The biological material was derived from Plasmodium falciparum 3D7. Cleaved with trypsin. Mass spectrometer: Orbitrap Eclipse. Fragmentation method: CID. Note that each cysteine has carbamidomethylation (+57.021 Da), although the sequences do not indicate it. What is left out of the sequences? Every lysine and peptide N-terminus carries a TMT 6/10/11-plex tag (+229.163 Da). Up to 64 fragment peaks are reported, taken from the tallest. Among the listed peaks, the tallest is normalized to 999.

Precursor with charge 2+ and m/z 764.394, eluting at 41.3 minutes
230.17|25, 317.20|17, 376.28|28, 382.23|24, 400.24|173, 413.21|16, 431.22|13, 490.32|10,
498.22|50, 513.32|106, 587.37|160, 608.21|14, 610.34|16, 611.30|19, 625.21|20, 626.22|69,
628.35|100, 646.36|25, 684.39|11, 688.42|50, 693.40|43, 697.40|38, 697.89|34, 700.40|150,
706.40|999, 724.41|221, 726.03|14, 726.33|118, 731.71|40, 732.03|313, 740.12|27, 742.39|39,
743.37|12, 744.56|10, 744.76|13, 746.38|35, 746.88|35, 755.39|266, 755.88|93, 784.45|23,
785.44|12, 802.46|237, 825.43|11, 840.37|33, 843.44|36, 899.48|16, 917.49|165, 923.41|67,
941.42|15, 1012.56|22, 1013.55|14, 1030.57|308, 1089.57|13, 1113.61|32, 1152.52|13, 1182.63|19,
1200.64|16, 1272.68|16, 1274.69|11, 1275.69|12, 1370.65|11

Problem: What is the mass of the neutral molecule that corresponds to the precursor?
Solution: Taking the proton mass 1.00728 off the m/z and then multiplying by 2 gives 1526.773 Da.

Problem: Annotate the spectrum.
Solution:
- intact tag, 230.17
- b1, 317.20
- y1, 376.28
- b2-H3PO4, 400.24
- y2, 490.32
- b2, 498.22
- b3-H3PO4, 513.32
- y3, 587.37
- b3, 611.30
- b4-H3PO4, 628.35
- y4, 688.42
- b4, 726.33
- b5-H3PO4, 742.39
- p-H2O²⁺, 755.39
- p-NH3²⁺, 755.88
- y5-H2O, 784.45
- y5-NH3, 785.44
- y5, 802.46
- b5, 840.37
- b6-H3PO4, 843.44
- y6-H2O, 899.48
- y6, 917.49
- b6-H2O, 923.41
- b6, 941.42
- y7-H2O, 1012.56
- y7-NH3, 1013.55
- y7, 1030.57
- y8-H3PO4, 1113.61
- b8, 1152.52

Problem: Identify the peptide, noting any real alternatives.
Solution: ST(ph)IDNTPNK 0.95

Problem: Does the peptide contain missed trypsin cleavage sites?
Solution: Missed sites: 0.